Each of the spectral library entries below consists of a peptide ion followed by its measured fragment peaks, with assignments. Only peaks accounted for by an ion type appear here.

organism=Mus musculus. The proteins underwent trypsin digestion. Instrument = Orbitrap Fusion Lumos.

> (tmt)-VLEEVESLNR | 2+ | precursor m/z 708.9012
mz: 230.17, y: 100, annotation: tag ion
mz: 175.12, y: 37, annotation: y1
mz: 700.41, y: 26, annotation: b4
mz: 329.24, y: 20, annotation: b1
mz: 489.28, y: 16, annotation: y4
mz: 799.48, y: 14, annotation: b5
mz: 846.43, y: 12, annotation: y7
mz: 1088.55, y: 12, annotation: y9
mz: 301.24, y: 11, annotation: a1
mz: 158.09, y: 11, annotation: y1-NH3
mz: 272.14, y: 10, annotation: y2-NH3
mz: 771.48, y: 9, annotation: a5
mz: 717.39, y: 8, annotation: y6
mz: 997.54, y: 7, annotation: b7-H2O
mz: 928.52, y: 7, annotation: b6
mz: 372.18, y: 7, annotation: internal LEE
mz: 571.37, y: 6, annotation: b3
mz: 442.32, y: 6, annotation: b2
mz: 672.41, y: 6, annotation: a4
mz: 1015.55, y: 5, annotation: b7
Probability: 0.99

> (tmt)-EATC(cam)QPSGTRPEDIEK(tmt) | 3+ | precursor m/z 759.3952
mz: 230.17, y: 100, annotation: tag ion
mz: 376.28, y: 44, annotation: y1
mz: 359.21, y: 28, annotation: b1
mz: 819.39, y: 27, annotation: b5
mz: 959.53, y: 25, annotation: y6
mz: 618.40, y: 22, annotation: y3
mz: 829.89, y: 18, annotation: b13²⁺
mz: 331.22, y: 17, annotation: a1
mz: 531.30, y: 16, annotation: b3
mz: 430.25, y: 15, annotation: b2
mz: 691.33, y: 15, annotation: b4
mz: 659.33, y: 14, annotation: b10²⁺
mz: 733.43, y: 13, annotation: y4
mz: 505.32, y: 12, annotation: y2
mz: 791.39, y: 10, annotation: a5
mz: 663.34, y: 10, annotation: a4
mz: 729.40, y: 10, annotation: y11²⁺
mz: 1457.78, y: 6, annotation: y11
mz: 873.44, y: 6, annotation: y13²⁺
mz: 342.13, y: 5, annotation: internal PED
mz: 402.26, y: 5, annotation: a2
mz: 133.04, y: 5, annotation: imm C(cam)
mz: 772.37, y: 5, annotation: b12²⁺
Probability: 0.99